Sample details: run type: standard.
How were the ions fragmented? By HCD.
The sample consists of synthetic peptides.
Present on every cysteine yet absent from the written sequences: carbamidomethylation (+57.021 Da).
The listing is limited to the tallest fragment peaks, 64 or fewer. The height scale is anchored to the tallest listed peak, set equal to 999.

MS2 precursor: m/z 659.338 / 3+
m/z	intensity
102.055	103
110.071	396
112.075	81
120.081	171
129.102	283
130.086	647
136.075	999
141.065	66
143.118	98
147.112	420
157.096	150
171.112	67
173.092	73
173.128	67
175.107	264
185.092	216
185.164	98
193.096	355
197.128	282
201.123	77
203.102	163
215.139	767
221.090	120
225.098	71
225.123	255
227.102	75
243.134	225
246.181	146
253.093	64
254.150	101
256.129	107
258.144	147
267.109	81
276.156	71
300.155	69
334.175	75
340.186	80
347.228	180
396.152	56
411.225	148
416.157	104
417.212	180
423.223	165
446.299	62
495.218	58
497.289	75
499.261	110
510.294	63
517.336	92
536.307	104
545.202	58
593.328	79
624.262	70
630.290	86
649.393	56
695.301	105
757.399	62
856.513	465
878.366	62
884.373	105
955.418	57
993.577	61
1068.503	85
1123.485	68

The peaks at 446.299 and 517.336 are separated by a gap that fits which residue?
The separation is 71.037, consistent with alanine (A) at residue mass 71.037.

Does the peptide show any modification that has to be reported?
None.

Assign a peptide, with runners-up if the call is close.
ELGYLEYDHPEIAVTVK
Est. probability: 99%

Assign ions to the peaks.
  147.112 y(1)
  246.181 y(2)
  347.228 y(3)
  446.299 y(4)
  517.336 y(5)
  856.513 y(8)
  993.577 y(9)
  497.289 y(9)++
  757.399 y(13)++
  243.134 b(2)
  300.155 b(3)
  129.102 y(1)-H2O
  130.086 y(1)-NH3
  225.123 b(2)-H2O
  102.055 a(1)
  215.139 a(2)
  143.118 LG-CO internal
  171.112 LG internal
  173.128 VT-CO internal
  193.096 GY-CO internal
  201.123 VT internal
  221.090 GY internal
  225.098 DH-CO internal
  227.102 PE internal
  253.093 DH internal
  334.175 LGY internal
  340.186 PEI internal
  411.225 PEIA internal
  416.157 YDH internal
  510.294 PEIAV internal
  545.202 EYDH internal
  110.071 imm. H
  136.075 imm. Y

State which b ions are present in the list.
b2 and b3.

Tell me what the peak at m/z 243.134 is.
The peak at m/z 243.134 is the ion b(2), which here means the first 2 residues (EL), charge 1+.

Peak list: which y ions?
y1, y2, y3, y4, y5, y8, y9 and y13.